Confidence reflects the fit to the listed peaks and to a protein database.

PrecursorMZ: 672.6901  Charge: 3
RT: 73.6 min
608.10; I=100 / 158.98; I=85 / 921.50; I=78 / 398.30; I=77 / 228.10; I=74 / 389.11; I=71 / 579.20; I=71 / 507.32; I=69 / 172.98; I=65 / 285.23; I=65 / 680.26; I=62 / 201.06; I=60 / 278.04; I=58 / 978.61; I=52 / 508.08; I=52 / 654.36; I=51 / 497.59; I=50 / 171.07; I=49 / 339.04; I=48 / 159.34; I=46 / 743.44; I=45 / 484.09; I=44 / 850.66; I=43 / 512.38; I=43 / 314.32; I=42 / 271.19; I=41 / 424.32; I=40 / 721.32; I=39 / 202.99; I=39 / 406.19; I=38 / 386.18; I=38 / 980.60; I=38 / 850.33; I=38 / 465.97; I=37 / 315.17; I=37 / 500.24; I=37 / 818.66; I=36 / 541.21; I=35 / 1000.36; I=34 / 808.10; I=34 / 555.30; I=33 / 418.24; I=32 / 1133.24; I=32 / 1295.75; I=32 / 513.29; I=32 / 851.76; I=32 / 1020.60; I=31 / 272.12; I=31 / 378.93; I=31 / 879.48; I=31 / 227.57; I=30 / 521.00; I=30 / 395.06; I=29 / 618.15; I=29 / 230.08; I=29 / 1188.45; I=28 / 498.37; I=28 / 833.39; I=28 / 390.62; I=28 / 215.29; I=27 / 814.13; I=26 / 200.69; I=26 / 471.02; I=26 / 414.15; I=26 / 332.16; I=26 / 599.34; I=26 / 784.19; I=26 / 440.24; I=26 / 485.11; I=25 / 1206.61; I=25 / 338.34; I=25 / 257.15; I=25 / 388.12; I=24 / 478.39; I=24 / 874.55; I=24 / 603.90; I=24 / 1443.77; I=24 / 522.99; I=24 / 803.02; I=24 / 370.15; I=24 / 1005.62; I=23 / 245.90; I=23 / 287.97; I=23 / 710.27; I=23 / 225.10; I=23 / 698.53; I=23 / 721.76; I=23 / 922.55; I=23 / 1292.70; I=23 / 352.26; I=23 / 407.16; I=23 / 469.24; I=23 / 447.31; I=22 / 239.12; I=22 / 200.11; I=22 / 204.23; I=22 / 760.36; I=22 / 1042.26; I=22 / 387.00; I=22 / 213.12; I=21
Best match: GLGGLVWQGQVAELTTQMK, 99%
Mods: none
Monoisotopic mass: 2015.0510 Da
Intensity explained: 26%
Backbone bonds with an ion: 13 of 18
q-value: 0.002
Protein: Putative ribosome-binding factor A, mitochondrial (RBFA, Q8N0V3)
Protein positions: 258-276
Species: Homo sapiens
Observed mass: 2015.048 Da
Stretches of unproven order: G1-L2, W7-Q10, M18-K19
Labelled peaks: Imm-W (158.98) | b(2)+ (171.07) | a(3)+ (200.11) | b(3)+ (228.10) | y(2)+ (278.04) | b(4)+ (285.23) | b(5)+ (398.30) | y(3)+ (406.19) | y(4)+ (507.32) | y(5)+ (608.10) | y(6)+ (721.32) | y(13)++ (760.36) | y(7)-NH3+ (833.39) | y(7)+ (850.66) | y(8)+ (921.50) | y(8)+ isotope (922.55) | y(9)+ (1020.60) | b(13)+ (1295.75)

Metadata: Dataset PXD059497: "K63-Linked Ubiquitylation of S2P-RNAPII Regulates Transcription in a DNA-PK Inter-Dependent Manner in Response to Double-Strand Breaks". The sample material stems from Homo sapiens. Conditions of this sample: strain: U2OS; material: cell lysate immunoprecipitate; treatment: neocarzinostatin; time: 2 h; antibody: control IgG; extract: immunoprecipitation, on-bead digestion. Proteolysis was carried out with trypsin. Spectra were acquired by HCD fragmentation; the instrument was Orbitrap Fusion Lumos. Expect fragment mass errors of up to 0.5 m/z.